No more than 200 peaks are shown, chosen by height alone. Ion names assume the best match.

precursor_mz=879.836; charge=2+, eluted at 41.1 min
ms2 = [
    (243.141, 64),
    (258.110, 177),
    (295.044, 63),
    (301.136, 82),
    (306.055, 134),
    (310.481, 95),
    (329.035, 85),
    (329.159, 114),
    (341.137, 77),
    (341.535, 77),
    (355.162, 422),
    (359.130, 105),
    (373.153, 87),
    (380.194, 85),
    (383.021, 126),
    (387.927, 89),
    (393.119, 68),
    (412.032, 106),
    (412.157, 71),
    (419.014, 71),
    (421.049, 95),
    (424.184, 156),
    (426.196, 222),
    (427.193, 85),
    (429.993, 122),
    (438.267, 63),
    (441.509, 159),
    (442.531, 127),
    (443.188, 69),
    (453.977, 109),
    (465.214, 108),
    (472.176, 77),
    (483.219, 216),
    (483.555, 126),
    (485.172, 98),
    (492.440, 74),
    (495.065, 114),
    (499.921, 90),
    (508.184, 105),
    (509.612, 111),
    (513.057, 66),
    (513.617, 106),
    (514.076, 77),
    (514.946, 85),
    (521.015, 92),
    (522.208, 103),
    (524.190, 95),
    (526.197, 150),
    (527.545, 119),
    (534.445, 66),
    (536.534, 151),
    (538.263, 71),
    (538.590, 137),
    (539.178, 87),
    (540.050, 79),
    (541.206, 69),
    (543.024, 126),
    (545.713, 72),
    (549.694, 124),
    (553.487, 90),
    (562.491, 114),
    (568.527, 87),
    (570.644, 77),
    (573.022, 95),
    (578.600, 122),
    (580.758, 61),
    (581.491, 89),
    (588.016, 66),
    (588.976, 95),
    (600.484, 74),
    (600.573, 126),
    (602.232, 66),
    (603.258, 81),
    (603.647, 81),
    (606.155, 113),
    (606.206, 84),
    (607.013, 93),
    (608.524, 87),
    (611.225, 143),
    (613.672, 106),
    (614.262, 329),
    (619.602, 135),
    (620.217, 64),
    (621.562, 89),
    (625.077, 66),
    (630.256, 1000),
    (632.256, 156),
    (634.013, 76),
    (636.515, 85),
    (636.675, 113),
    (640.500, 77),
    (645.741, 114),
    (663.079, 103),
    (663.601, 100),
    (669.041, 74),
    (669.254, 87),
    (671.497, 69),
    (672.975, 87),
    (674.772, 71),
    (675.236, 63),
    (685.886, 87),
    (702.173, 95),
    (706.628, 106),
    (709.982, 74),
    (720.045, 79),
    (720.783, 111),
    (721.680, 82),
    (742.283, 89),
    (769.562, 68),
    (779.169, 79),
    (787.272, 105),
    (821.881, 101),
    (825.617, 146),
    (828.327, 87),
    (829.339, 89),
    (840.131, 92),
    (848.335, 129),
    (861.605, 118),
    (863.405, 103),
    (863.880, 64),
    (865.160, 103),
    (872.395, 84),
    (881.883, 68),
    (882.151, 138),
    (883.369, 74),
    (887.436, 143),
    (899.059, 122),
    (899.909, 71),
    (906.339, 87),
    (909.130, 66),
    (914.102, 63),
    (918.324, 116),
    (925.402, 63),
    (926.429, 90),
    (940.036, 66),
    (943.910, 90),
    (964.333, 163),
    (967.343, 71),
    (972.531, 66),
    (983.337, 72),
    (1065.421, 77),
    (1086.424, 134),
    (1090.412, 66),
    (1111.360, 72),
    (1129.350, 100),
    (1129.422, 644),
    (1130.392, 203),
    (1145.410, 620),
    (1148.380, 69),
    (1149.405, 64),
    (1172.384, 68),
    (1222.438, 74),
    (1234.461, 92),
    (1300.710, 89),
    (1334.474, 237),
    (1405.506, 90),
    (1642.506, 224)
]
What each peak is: [(630.256, "b7"), (1129.422, "y12"), (355.162, "b4"), (426.196, "b5"), (483.219, "b6"), (258.110, "b3"), (526.197, "y5"), (1086.424, "b13"), (918.324, "y9"), (465.214, "b6-H2O"), (508.184, "y5-H2O"), (787.272, "y8"), (373.153, "internal-PAGM(ox)"), (1065.421, "y12-CH4SO"), (412.157, "y3")]
Assignment: DAAPAGM(ox)PGGMGGM(ox)GGMDF, probability 45%; else DAAPAGMPGGM(ox)GGM(ox)GGMDF, probability 30%; else DAAPAGM(ox)PGGMGGMGGM(ox)DF, probability 15%; else DAAPAGMPGGM(ox)GGMGGM(ox)DF, probability 10%
These differ only in where the modification sits.
Species: Brucella abortus

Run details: Sample source (organism): Brucella abortus. Recorded for this sample: material: cell lysate; extract: Strep-tag affinity pull-down of MpcA (MagStrep XT beads). Proteolysis: trypsin. Spectra were acquired on timsTOF Pro.